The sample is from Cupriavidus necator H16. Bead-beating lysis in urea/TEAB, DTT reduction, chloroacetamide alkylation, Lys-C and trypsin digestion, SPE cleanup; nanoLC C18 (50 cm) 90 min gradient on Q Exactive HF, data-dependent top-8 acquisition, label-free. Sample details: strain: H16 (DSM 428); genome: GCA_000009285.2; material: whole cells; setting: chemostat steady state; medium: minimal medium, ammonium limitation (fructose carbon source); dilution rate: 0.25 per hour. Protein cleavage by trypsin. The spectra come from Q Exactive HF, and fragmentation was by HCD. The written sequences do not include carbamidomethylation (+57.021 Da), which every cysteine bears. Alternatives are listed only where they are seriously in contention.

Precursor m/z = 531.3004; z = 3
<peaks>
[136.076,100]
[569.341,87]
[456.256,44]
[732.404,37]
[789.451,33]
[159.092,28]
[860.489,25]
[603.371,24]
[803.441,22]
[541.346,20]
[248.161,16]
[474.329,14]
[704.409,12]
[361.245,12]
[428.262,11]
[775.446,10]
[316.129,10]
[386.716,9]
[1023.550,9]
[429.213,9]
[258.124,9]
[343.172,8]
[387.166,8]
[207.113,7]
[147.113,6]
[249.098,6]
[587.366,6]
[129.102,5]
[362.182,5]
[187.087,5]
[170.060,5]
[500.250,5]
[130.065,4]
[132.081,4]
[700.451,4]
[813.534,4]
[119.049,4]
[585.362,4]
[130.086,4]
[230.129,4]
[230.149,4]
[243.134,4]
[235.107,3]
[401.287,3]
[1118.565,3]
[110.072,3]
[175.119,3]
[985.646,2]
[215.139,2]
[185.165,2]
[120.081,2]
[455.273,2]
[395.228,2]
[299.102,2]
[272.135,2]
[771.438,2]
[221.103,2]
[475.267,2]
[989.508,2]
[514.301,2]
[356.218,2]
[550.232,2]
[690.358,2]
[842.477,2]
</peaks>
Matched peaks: imm. Y at 136.08, b5+ at 569.34, b4+ at 456.26, b6+ at 732.40, y6+ at 789.45, imm. W at 159.09, y7+ at 860.49, y5+ at 603.37, b7+ at 803.44, a5+ at 541.35, y2+ at 248.16, y4+ at 474.33, a6+ at 704.41, y3+ at 361.25, a4+ at 428.26, a7+ at 775.45, internal WE at 316.13, y6-NH3++ at 386.72, y8+ at 1023.55, internal WEL at 429.21, internal AW at 258.12, b3+ at 343.17, internal AWE at 387.17, internal YA-CO at 207.11, y1+ at 147.11, y1-H2O+ at 129.10, internal AWEL at 500.25, y5-H2O+ at 585.36, y1-NH3+ at 130.09, internal AW-CO at 230.13, y2-H2O+ at 230.15, internal EL at 243.13, internal YA at 235.11, b9+ at 1118.57, internal LT at 215.14, y6++ at 395.23, b2+ at 272.14, y6-H2O+ at 771.44, internal ELL at 356.22, internal YAWE at 550.23, y7-H2O+ at 842.48
Peptide: RDAILYAWELLTK
Confidence: firm
PTMs: none
Monoisotopic mass: 1590.8770 Da
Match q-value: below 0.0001
Order not shown by the fragments: R1-D2